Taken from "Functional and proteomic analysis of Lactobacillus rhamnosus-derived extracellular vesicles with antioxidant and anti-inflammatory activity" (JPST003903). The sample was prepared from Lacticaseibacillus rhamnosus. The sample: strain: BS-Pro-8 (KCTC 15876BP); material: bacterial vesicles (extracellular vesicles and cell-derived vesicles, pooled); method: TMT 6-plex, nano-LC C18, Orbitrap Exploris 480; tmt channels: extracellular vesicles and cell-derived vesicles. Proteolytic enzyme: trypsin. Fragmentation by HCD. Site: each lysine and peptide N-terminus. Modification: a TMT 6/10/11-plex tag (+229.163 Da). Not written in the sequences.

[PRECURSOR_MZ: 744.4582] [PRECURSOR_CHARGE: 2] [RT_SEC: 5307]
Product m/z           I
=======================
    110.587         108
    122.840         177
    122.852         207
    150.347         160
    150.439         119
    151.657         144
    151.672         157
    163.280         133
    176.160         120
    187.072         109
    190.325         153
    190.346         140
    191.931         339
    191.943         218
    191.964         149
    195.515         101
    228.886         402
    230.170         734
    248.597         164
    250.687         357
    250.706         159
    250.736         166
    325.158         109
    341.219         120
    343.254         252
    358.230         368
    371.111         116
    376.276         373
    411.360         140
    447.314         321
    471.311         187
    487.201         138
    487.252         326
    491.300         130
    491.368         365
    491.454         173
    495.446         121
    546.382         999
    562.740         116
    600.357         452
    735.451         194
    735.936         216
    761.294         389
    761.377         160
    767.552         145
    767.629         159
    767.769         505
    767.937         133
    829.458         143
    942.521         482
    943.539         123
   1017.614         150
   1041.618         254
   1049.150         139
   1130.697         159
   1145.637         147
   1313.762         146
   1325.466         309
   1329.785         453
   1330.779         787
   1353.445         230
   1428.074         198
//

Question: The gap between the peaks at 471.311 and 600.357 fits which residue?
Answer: Measured gap 129.046 versus residue mass 129.043: a match to glutamate (E).

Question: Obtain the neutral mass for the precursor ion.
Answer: Mass (neutral) 1486.902 Da, computed as (m/z − 1.00728) × 2.

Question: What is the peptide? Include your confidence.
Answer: QLETQLVAK - 90%

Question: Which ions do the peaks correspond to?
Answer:
* 230.170 = intact tag
* 341.219 = int QLV
* 358.230 = b1
* 376.276 = y1
* 447.314 = y2
* 471.311 = b2
* 546.382 = y3
* 600.357 = b3
* 735.451 = parent-H2O 2+
* 829.458 = b5
* 1017.614 = y7
* 1041.618 = b7
* 1130.697 = y8

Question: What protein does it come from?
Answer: Peptide ABC transporter substrate-binding protein (CYJ91_09120, A0AAP8IZL6), residues 508 to 516 (shared; other genes: 2).

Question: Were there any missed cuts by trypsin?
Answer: It has none.